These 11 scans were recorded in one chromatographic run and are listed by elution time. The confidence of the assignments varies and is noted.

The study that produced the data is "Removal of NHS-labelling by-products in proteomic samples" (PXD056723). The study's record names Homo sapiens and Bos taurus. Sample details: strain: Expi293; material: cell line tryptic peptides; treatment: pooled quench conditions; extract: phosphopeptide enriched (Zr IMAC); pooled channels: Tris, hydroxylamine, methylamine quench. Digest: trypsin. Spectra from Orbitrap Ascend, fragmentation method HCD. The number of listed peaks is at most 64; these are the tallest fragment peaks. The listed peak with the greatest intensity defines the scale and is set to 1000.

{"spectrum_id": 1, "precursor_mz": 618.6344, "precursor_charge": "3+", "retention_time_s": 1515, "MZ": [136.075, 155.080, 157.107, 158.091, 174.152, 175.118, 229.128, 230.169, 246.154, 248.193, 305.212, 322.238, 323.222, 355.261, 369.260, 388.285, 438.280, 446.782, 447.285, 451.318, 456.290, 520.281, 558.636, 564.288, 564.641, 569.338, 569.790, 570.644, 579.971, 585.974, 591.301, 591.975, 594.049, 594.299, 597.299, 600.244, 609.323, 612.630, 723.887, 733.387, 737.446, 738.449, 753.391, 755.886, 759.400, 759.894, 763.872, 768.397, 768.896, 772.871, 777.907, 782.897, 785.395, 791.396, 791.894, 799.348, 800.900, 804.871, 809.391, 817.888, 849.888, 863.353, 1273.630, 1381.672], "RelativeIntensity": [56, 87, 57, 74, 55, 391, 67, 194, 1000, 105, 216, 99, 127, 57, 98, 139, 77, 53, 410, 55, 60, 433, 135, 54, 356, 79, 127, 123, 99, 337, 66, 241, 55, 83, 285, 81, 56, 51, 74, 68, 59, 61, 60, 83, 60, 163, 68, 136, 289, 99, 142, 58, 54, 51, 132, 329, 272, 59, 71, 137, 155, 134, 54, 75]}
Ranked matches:
#1 (tmtpro)-K(tmtpro)SS(ph)PEM(ox)EDAR, 0.90
#2 (tmtpro)-K(tmtpro)S(ph)SPEM(ox)EDAR, 0.05
Too few site-determining ions to place the modification firmly.
Identified fragments, taking the likeliest candidate: 157.107 [y1-H2O]; 158.091 [y1-NH3]; 175.118 [y1]; 229.128 [y2-NH3]; 246.154 [y2]; 305.212 [tag ion]; 369.260 [b1^2]; 447.285 [b3-H3PO4^2]; 585.974 [precursor-H3PO4^3]; 597.299 [precursor-CH4SO^3]; 609.323 [b5^2]; 612.630 [precursor-H2O^3]; 755.886 [b8-H3PO4^2]; 791.396 [b9-H3PO4^2]; 799.348 [y7-CH4SO]; 804.871 [b8^2]; 863.353 [y7]

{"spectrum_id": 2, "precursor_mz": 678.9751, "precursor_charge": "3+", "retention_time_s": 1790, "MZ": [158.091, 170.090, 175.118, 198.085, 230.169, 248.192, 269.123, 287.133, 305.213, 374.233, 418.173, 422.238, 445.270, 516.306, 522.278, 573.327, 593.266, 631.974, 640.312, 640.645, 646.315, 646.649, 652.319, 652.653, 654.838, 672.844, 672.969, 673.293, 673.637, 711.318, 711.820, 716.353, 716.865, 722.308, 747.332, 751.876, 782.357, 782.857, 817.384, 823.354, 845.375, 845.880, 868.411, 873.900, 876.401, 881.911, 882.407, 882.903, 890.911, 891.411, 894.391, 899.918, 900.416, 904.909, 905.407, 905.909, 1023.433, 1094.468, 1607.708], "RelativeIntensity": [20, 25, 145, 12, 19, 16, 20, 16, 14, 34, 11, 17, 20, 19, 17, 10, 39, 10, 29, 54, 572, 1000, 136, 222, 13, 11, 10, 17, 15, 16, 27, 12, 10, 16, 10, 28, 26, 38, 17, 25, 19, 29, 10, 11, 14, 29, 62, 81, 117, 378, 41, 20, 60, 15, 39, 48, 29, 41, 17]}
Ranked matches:
#1 (tmtpro)-GT(ph)AGPGGSGSGS(ph)PRGRGR, 0.80
#2 (tmtpro)-GT(ph)AGPGGSGS(ph)GSPRGRGR, 0.05
#3 something unlisted, 0.15
Too few site-determining ions to place the modification firmly.
Identified fragments, taking the likeliest candidate: 158.091 [y1-NH3]; 175.118 [y1]; 269.123 [int GPGG]; 305.213 [tag ion]; 445.270 [y4]; 516.306 [b3-H3PO4]; 573.327 [b4-H3PO4]; 646.315 [precursor-H3PO4^3]; 646.649 [precursor-H3PO4^3+i]; 672.969 [precursor-H2O^3]; 673.293 [precursor-NH3^3]; 711.318 [y15^2]; 711.820 [y15^2+i]; 881.911 [b17-H3PO4^2]; 882.407 [b7]; 905.407 [y8-NH3]

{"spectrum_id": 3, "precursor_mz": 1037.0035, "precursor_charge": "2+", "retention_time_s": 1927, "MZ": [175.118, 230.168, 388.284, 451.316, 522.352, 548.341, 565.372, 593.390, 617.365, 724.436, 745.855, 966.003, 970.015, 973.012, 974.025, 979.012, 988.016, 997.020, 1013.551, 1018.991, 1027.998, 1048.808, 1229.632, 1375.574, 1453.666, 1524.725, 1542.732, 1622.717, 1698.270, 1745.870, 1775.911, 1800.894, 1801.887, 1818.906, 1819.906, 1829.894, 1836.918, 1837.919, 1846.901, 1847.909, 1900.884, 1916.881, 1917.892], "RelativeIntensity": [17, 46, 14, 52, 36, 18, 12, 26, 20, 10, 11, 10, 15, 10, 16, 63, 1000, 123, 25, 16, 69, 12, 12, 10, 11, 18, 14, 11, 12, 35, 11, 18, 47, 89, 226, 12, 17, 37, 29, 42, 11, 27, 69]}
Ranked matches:
#1 (tmtpro)-SRS(ph)ESETSTMAAK(tmtpro), 0.90
#2 (tmtpro)-S(ph)RSESETSTMAAK(tmtpro), 0.05
Too few site-determining ions to place the modification firmly.
Identified fragments, taking the likeliest candidate: 451.316 [y1]; 522.352 [y2]; 548.341 [b2]; 593.390 [y3]; 617.365 [b3-H3PO4]; 724.436 [y4]; 988.016 [precursor-H3PO4^2]; 1013.551 [y7]; 1027.998 [precursor-H2O^2]; 1229.632 [y9]; 1453.666 [b11-H3PO4]; 1524.725 [b12-H3PO4]; 1622.717 [b12]

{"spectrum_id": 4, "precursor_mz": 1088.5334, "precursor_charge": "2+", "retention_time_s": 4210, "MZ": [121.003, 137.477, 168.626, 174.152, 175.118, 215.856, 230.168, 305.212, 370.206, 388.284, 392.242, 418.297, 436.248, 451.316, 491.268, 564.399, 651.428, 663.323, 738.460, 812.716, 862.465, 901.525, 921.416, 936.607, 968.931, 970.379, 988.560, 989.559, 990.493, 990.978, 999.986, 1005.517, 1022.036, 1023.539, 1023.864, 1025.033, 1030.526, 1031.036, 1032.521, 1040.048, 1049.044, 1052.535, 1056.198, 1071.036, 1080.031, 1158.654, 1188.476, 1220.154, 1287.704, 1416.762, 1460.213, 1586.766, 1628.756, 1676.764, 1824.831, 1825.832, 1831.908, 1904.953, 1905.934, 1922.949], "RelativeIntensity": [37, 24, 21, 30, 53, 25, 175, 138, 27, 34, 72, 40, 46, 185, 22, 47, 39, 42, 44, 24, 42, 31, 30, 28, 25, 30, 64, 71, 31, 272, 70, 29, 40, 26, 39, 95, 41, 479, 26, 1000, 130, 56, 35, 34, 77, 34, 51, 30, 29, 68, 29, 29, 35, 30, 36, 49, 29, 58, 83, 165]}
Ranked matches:
#1 (tmtpro)-SSS(ph)DEQGLSYSSLK(tmtpro), 0.60
#2 (tmtpro)-SS(ph)SDEQGLSYSSLK(tmtpro), 0.30
Too few site-determining ions to place the modification firmly.
Identified fragments, taking the likeliest candidate: 305.212 [tag ion]; 392.242 [b1]; 451.316 [y1]; 564.399 [y2]; 651.428 [y3]; 663.323 [b4-H3PO4]; 738.460 [y4]; 901.525 [y5]; 988.560 [y6]; 989.559 [y6+i]; 1158.654 [y8]

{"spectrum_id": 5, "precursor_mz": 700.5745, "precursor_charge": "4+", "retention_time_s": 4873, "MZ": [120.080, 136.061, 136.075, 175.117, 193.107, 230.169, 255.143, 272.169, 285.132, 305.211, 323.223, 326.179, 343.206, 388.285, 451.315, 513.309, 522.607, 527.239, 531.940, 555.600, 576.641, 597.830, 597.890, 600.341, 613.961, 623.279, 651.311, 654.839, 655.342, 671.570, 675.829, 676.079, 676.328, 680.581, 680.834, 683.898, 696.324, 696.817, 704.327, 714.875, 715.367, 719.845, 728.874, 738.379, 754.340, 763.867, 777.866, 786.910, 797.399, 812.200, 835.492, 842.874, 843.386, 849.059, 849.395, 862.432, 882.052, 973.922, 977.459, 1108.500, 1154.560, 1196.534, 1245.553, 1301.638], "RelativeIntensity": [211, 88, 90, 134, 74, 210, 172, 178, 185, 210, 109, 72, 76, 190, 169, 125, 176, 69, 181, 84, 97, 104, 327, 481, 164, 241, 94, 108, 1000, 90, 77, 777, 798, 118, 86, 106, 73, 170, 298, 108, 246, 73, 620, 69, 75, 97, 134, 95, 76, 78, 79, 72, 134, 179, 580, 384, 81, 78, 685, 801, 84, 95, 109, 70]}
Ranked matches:
#1 (tmtpro)-S(ph)K(tmtpro)GESDDFHMDFDSAVAPR, 0.75
#2 (tmtpro)-SK(tmtpro)GES(ph)DDFHMDFDSAVAPR, 0.20
Too few site-determining ions to place the modification firmly.
Identified fragments, taking the likeliest candidate: 120.080 [Imm-F]; 175.117 [y1]; 255.143 [y2-NH3]; 272.169 [y2]; 285.132 [int FH]; 305.211 [tag ion]; 326.179 [y3-NH3]; 343.206 [y3]; 513.309 [y5]; 597.830 [b6-H3PO4^2]; 600.341 [y6]; 623.279 [y11^2]; 655.342 [b7-H3PO4^2]; 676.079 [precursor-H3PO4^4]; 676.328 [precursor-H3PO4^4+i]; 696.324 [precursor-NH3^4]; 696.817 [y12^2]; 704.327 [b7^2]; 715.367 [y7]; 728.874 [b8-H3PO4^2]; 754.340 [y13^2]; 777.866 [b8^2]; 797.399 [b9-H3PO4^2]; 843.386 [b17^3]; 862.432 [y8]; 977.459 [y9]; 1108.500 [y10]; 1245.553 [y11]

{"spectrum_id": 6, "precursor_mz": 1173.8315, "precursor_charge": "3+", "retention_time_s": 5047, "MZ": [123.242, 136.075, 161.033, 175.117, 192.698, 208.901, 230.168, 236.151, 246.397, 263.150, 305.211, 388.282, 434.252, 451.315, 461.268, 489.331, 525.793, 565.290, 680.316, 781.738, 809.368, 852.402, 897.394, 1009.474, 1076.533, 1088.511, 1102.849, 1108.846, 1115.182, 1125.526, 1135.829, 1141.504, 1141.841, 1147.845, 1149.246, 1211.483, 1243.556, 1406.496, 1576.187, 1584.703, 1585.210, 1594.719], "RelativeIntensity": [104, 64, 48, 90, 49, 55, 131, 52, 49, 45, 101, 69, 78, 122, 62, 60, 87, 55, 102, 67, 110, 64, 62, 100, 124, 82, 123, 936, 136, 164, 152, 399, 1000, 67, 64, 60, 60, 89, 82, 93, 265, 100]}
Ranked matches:
#1 (tmtpro)-EMDES(ph)LANLSEDEYYS(ph)EEERNAK(tmtpro), 0.40
#2 (tmtpro)-EMDESLANLS(ph)EDEYYS(ph)EEERNAK(tmtpro), 0.25
#3 (tmtpro)-EMDES(ph)LANLS(ph)EDEYYSEEERNAK(tmtpro), 0.05
#4 something unlisted, 0.30
Too few site-determining ions to place the modification firmly.
Identified fragments, taking the likeliest candidate: 136.075 [Imm-Y]; 305.211 [tag ion]; 434.252 [b1]; 451.315 [y1]; 461.268 [y5^2]; 525.793 [y6^2]; 565.290 [b2]; 680.316 [b3]; 852.402 [y11-H3PO4^2]

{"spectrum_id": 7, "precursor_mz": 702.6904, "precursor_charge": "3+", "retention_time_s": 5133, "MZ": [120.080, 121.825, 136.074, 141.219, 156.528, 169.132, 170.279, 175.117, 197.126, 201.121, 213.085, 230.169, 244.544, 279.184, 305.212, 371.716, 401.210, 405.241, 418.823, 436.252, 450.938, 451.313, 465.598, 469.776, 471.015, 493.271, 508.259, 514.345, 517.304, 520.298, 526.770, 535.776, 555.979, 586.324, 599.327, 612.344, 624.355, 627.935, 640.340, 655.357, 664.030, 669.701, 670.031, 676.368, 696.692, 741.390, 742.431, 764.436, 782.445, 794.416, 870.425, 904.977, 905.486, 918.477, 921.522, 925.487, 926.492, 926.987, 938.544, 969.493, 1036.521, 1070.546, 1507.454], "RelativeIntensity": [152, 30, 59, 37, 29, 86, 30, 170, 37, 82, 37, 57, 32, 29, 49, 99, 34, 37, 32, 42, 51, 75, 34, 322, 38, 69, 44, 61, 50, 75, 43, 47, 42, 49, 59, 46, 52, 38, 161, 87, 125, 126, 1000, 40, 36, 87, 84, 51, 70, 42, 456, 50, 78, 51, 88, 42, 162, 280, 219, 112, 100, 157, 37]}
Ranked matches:
#1 (tmtpro)-MGFTEVTPVTGAS(ph)LRR, 0.80
#2 (tmtpro)-MGFTEVTPVT(ph)GASLRR, 0.20
Too few site-determining ions to place the modification firmly.
Identified fragments, taking the likeliest candidate: 120.080 [Imm-F]; 169.132 [int PV-CO]; 175.117 [y1]; 197.126 [int PV]; 201.121 [int VT]; 305.212 [tag ion]; 371.716 [y7-H3PO4^2]; 436.252 [b1]; 469.776 [y9-H3PO4^2]; 493.271 [b2]; 520.298 [y10-H3PO4^2]; 612.344 [a3]; 640.340 [b3]; 670.031 [precursor-H3PO4^3]; 696.692 [precursor-H2O^3]; 741.390 [b4]; 742.431 [y7-H3PO4]; 870.425 [b5]; 938.544 [y9-H3PO4]; 969.493 [b6]; 1036.521 [y9]; 1070.546 [b7]

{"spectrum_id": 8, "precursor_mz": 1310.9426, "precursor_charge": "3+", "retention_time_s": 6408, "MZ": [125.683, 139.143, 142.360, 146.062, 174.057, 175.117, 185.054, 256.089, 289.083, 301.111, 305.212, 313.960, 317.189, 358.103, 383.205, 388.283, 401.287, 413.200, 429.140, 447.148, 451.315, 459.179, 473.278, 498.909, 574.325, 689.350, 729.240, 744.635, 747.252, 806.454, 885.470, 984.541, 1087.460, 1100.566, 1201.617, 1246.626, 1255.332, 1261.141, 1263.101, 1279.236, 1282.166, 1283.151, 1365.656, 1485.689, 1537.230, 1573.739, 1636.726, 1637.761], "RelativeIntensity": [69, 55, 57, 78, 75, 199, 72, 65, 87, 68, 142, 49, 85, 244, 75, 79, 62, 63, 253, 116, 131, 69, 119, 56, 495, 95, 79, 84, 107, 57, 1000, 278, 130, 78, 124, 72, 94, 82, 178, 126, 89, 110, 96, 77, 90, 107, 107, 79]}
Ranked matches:
#1 (ac)-MDSAGQDINLNS(ph)PNK(tmtpro)GLLSDSM(ox)TDVPVDTGVAAR, 0.90
Identified fragments: 146.062 [a1]; 174.057 [b1]; 175.117 [y1]; 289.083 [b2]; 301.111 [int GQD]; 305.212 [tag ion]; 317.189 [y3]; 358.103 [b3-H2O]; 413.200 [int TDVP]; 429.140 [b4-H2O]; 447.148 [b4]; 473.278 [y5]; 574.325 [y6]; 689.350 [y7]; 729.240 [b7-H2O]; 747.252 [b7]; 885.470 [y9]; 984.541 [y10]; 1087.460 [b10]; 1282.166 [y22^2]; 1365.656 [y23^2]; 1636.726 [y16]

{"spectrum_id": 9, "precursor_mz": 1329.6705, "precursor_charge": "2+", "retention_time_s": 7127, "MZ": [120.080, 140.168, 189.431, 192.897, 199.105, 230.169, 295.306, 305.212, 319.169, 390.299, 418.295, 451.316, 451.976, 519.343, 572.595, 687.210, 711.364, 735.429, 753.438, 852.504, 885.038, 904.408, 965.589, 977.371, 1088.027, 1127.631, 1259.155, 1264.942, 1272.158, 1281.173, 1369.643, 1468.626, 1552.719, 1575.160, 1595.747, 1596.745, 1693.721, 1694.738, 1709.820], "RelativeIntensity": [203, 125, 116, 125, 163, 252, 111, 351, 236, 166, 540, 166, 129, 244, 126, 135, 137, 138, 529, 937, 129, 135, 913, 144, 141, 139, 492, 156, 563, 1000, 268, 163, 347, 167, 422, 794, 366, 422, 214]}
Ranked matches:
#1 (tmtpro)-ITSFVIPEPS(ph)PTSQTIQEGSR, 0.35
#2 (tmtpro)-ITSFVIPEPSPTS(ph)QTIQEGSR, 0.30
#3 (tmtpro)-ITSFVIPEPSPTSQT(ph)IQEGSR, 0.15
#4 (tmtpro)-ITSFVIPEPSPT(ph)SQTIQEGSR, 0.10
#5 something unlisted, 0.10
Too few site-determining ions to place the modification firmly.
Identified fragments, taking the likeliest candidate: 120.080 [Imm-F]; 305.212 [tag ion]; 319.169 [y3]; 390.299 [a1]; 418.295 [b1]; 519.343 [b2]; 735.429 [b4-H2O]; 753.438 [b4]; 852.504 [b5]; 965.589 [b6]; 1369.643 [y13-H3PO4]; 1595.747 [y15-H3PO4]; 1596.745 [y15-H3PO4+i]; 1693.721 [y15]; 1694.738 [y15+i]

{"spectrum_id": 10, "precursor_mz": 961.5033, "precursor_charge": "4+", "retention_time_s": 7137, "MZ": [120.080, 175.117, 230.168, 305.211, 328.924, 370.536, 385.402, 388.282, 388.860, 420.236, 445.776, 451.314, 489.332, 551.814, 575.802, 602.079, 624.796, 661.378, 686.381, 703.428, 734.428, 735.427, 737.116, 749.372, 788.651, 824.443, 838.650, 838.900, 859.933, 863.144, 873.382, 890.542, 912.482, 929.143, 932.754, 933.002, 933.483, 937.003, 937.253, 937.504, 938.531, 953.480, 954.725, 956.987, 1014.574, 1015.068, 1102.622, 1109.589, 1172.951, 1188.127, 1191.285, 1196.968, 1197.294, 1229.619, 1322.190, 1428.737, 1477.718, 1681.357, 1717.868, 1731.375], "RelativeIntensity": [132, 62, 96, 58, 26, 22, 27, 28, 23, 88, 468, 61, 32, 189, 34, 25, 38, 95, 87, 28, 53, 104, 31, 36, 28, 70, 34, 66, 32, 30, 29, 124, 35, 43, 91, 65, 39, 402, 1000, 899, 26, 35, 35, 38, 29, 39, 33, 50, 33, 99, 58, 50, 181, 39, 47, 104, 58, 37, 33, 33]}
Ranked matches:
#1 (tmtpro)-DLQYITVSK(tmtpro)EELSSGDSLS(ph)PDPWK(tmtpro)R, 0.65
#2 (tmtpro)-DLQYITVSK(tmtpro)EELSSGDS(ph)LSPDPWK(tmtpro)R, 0.20
#3 something unlisted, 0.15
Too few site-determining ions to place the modification firmly.
Identified fragments, taking the likeliest candidate: 175.117 [y1]; 305.211 [tag ion]; 420.236 [b1]; 445.776 [y4^2]; 551.814 [y6^2]; 661.378 [b3]; 686.381 [y9-H3PO4^2]; 824.443 [b4]; 890.542 [y4]; 937.003 [precursor-H3PO4^4]; 937.253 [precursor-H3PO4^4+i]; 937.504 [precursor-H3PO4^4+2i]; 956.987 [precursor-H2O^4]; 1014.574 [b12^2]; 1015.068 [b12^2+i]; 1102.622 [y6]; 1322.190 [b19-H3PO4^2]; 1717.868 [y13-H3PO4]

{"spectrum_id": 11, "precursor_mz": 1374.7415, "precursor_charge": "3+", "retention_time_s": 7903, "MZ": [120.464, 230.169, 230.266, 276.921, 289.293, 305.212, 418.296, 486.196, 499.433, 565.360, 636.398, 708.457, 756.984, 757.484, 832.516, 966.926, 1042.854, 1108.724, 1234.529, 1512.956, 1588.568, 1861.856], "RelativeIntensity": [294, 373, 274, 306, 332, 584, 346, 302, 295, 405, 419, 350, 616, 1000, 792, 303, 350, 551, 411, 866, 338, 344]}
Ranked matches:
#1 (tmtpro)-LFAPVPFPSGSTEDVS(ph)PSGPQQPPPLPQK(tmtpro)K(tmtpro), 0.20
#2 (tmtpro)-LFAPVPFPS(ph)GSTEDVSPSGPQQPPPLPQK(tmtpro)K(tmtpro), 0.10
#3 (tmtpro)-LFAPVPFPSGSTEDVSPS(ph)GPQQPPPLPQK(tmtpro)K(tmtpro), 0.10
#4 (tmtpro)-LFAPVPFPSGS(ph)TEDVSPSGPQQPPPLPQK(tmtpro)K(tmtpro), 0.10
#5 something unlisted, 0.50
Too few site-determining ions to place the modification firmly.
Identified fragments, taking the likeliest candidate: 305.212 [tag ion]; 418.296 [b1]; 565.360 [b2]; 636.398 [b3]; 708.457 [y7^2]; 756.984 [y8^2]; 757.484 [y8^2+i]; 832.516 [b5]; 1108.724 [y4]; 1512.956 [y8]